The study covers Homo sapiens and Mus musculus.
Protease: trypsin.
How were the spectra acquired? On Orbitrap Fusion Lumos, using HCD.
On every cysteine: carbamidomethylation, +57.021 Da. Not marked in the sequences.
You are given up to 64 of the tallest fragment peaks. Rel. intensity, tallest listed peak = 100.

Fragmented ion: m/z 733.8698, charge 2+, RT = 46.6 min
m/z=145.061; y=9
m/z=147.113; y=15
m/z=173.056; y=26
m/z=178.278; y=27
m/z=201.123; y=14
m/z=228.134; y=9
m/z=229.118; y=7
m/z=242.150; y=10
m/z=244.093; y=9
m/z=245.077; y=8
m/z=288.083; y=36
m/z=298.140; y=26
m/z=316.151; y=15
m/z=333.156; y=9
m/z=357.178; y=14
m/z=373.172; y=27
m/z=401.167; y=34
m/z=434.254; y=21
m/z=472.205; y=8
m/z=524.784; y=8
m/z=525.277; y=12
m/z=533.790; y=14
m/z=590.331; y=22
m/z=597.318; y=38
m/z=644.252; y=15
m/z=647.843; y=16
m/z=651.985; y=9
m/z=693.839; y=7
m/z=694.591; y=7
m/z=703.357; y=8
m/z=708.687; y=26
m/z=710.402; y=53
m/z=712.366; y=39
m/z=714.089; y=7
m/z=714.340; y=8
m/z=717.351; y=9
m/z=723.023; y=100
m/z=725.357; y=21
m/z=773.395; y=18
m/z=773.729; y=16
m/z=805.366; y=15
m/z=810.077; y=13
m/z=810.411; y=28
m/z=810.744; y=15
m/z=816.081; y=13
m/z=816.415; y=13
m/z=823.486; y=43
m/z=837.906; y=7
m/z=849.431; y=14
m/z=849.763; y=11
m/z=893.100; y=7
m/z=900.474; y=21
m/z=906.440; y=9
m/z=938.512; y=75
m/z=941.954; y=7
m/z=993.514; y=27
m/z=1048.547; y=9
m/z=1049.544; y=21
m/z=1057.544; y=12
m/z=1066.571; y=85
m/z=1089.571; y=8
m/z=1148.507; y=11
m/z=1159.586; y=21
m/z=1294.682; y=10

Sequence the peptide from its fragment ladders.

The precursor ion at m/z 733.8698 carries charge 2+, so its neutral mass is 1465.725 Da.

y ladder (C-terminus first), start = water + proton (19.018):
y1 147.113: +128.095 = K
y3 434.254: +287.141 = a gap (could be M + R, or T + W, in either order)
y4 597.318: +163.064 = Y
y5 710.402: +113.084 = L/I
y6 823.486: +113.084 = L/I
y7 938.512: +115.026 = D
y8 1066.571: +128.059 = Q
y10 1294.682: +228.111 = a gap (could be D + L/I, or E + V, or M + P, in either order)
Last y ion to whole peptide (MH+): 172.05 = a gap (could be D + G, in either order)

b series from the N-terminal end, starting value H+ (1.007):
b? 173.056: +172.049 = a gap (could be D + G, in either order)
b? 288.083: +115.027 = D
b? 401.167: +113.084 = L/I
b? 644.252: +243.085 = a gap (could be D + Q, or E + N, or G + W, in either order)

That gives [gap 172.049]DLQDLLY[gap 287.141]K; these steps do not settle the rest. Each L may be isoleucine.

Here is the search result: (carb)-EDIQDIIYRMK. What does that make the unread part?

- (carb)-E: calculated 172.048, observed 172.049
- RM: calculated 287.142, observed 287.141
Whole peptide: calculated 1465.724 Da, measured 1465.725.

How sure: highly likely
Identified fragments: y1 = 147.11 | y3 = 434.25 | y4 = 597.32 | y5 = 710.40 | y6 = 823.49 | y7 = 938.51 | y8 = 1066.57 | y8^2 = 533.79 | y9^2 = 590.33 | y10 = 1294.68 | y10^2 = 647.84 | b1 = 173.06 | b2 = 288.08 | b3 = 401.17 | b5 = 644.25 | y8-NH3 = 1049.54 | y8-H2O^2 = 524.78 | y8-NH3^2 = 525.28 | a1 = 145.06 | a3 = 373.17 | parent-NH3^2 = 725.36 | internal DI-CO = 201.12 | internal DI = 229.12 | internal IQ = 242.15 | internal QD = 244.09 | internal DIQ = 357.18 | internal DIQD = 472.21